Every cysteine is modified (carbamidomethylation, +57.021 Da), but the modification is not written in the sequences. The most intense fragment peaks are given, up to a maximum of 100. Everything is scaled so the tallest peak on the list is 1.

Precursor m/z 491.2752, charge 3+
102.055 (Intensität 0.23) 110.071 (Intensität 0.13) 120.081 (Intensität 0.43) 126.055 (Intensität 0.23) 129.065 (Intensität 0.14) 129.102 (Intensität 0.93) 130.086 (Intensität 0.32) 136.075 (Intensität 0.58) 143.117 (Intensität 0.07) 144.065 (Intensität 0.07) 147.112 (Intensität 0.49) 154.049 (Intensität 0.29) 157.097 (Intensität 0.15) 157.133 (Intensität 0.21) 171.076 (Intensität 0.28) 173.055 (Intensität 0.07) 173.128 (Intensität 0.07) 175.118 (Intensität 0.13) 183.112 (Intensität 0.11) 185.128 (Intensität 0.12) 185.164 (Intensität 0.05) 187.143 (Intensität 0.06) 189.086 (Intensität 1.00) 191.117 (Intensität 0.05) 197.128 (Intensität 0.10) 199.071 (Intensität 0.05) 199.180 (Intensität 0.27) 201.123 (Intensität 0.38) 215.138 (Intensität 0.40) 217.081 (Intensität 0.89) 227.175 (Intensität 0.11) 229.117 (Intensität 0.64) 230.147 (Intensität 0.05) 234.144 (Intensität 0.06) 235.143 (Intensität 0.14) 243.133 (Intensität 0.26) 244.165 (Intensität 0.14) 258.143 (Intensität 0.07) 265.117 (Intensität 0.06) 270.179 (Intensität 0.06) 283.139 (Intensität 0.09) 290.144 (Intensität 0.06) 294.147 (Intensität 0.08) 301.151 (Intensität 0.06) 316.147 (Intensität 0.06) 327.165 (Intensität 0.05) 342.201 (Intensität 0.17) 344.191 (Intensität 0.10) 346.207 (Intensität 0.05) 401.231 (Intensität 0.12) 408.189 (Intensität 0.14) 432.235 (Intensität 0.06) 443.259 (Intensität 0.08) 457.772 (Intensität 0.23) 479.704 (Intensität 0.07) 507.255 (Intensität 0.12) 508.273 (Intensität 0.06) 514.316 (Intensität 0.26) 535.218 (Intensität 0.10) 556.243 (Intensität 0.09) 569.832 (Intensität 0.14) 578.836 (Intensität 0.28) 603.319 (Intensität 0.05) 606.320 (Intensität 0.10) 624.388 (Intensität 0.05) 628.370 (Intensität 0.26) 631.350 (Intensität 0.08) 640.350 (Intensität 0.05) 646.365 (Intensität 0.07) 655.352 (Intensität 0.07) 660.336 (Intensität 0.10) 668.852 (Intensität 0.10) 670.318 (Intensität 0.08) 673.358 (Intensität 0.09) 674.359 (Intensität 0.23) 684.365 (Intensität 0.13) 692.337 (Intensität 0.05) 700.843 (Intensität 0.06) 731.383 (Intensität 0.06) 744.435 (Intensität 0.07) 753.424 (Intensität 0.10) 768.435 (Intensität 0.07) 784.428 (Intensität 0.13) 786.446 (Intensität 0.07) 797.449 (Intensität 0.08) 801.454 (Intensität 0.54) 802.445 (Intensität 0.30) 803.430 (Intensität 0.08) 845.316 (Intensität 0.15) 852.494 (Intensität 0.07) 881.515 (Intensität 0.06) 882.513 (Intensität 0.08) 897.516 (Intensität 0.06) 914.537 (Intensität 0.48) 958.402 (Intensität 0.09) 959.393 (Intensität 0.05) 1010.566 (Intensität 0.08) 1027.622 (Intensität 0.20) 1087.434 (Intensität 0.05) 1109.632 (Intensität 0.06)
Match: SEVEILGIREAQK
Probability: 99%
Modified residues: none
Elemental formula: C63H110N18O22
Calculated mass: 1470.8042 Da
Intensity explained: 42%
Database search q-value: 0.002
Measured neutral mass: 1470.804 Da
Termini: one end was not made by the enzyme
Residues the ladder does not order: S1-E2, R9-E10, A11-Q12
Peak identities: a2 (189.086), y1-H2O (129.102), b2 (217.081), y7 (801.454), y1 (147.112), y8 (914.537), y1-NH3 (130.086), y10++ (578.836), y11++ (628.370), y9++ (514.316), imm E (102.055), y8++ (457.772), y9 (1027.622), int VEI (342.201), y10-H2O++ (569.832), y7-NH3 (784.428), y7++ (401.231), y5 (631.350), y2-NH3 (258.143), y6 (744.435), y8-NH3 (897.516), b3 (316.147), b2-H2O (199.071), y3 (346.207)

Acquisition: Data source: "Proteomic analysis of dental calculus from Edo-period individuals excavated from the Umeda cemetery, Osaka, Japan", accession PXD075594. Sample conditions: organism: Homo sapiens; material: dental calculus (archaeological). Proteolytic enzyme: trypsin. The instrument in this experiment was Q Exactive Plus; ions were fragmented by HCD.